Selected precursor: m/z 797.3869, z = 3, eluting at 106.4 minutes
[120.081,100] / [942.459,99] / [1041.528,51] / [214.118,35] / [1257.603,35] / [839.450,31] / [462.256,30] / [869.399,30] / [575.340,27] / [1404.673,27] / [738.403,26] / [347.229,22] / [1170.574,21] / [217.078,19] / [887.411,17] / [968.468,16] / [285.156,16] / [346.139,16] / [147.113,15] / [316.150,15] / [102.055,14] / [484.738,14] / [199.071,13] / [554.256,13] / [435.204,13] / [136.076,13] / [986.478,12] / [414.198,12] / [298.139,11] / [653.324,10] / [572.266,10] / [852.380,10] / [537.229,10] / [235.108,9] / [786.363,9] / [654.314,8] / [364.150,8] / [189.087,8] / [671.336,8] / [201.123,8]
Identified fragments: 102.06 is imm. E, 120.08 is imm. F, 136.08 is imm. Y, 147.11 is y_1, 201.12 is int TV, 214.12 is b_2, 235.11 is int FS, 285.16 is b_3, 298.14 is int TVD-18, 316.15 is int TVD, 346.14 is int FSE-18, 347.23 is y_3, 364.15 is int FSE, 414.20 is b_4, 462.26 is y_4, 554.26 is b_6-18, 572.27 is b_6, 575.34 is y_5, 653.32 is b_7-18, 654.31 is b_7-17, 671.34 is b_7, 738.40 is y_6, 786.36 is b_8, 839.45 is y_7, 869.40 is b_9-18, 887.41 is b_9, 942.46 is y_8, 968.47 is b_10-18, 986.48 is b_10, 1041.53 is y_9, 1170.57 is y_10, 1257.60 is y_11, 1404.67 is y_12
Candidates: {"VNAEGTVDTVFSEVCTYLDSLK": "secure"}
Modified residues: none | Precursor mass error: +1.2 ppm | Explained intensity: 90% | Backbone bonds with an ion: 18 of 21 | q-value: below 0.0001 | Protein: Adenylate kinase isoenzyme 1 (Ak1, Q9R0Y5) | Protein positions: 173-194

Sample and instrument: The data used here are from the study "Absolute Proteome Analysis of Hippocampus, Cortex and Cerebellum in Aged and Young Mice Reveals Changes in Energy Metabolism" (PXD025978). Taxonomy: Mus musculus. Digestion: trypsin. Spectra were recorded on Q Exactive HF using HCD fragmentation.